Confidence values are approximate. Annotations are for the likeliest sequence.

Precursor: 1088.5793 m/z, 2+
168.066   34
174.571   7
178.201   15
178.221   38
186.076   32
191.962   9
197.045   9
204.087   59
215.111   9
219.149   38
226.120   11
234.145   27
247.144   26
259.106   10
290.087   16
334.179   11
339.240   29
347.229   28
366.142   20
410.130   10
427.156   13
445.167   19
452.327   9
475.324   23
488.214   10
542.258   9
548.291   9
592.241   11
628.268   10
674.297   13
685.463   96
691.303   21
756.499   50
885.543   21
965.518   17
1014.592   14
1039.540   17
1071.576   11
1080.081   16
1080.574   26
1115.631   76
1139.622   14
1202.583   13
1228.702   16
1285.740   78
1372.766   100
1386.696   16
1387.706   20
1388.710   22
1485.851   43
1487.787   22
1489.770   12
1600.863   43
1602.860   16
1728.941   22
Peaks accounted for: 219.15 = a2 | 234.15 = y2 | 247.14 = b2 | 259.11 = int SNG | 334.18 = b3 | 339.24 = int PLK | 347.23 = y3 | 452.33 = int PLKL | 475.32 = y4 | 488.21 = b5-NH3 | 685.46 = y6 | 691.30 = b7 | 756.50 = y7 | 885.54 = y8 | 965.52 = y19++ | 1014.59 = y9 | 1115.63 = y10 | 1228.70 = y11 | 1285.74 = y12 | 1372.77 = y13 | 1485.85 = y14 | 1600.86 = y15 | 1728.94 = y17
Proposed sequence: VFSNGADLSGITEEAPLKLSK
ID confidence: confident, 99%
Next best: none
Modified residues: none; Elemental formula: C96H158N24O33; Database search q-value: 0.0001; Observed mass: 2175.144 Da

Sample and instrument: Taxonomy: Macaca mulatta. Experimental condition: material: depleted plasma; health: cortical injury of primary motor cortex; time: 14 days after injury (before second infusion). Digest: trypsin. Instrument = Orbitrap Fusion Lumos; fragmentation = HCD.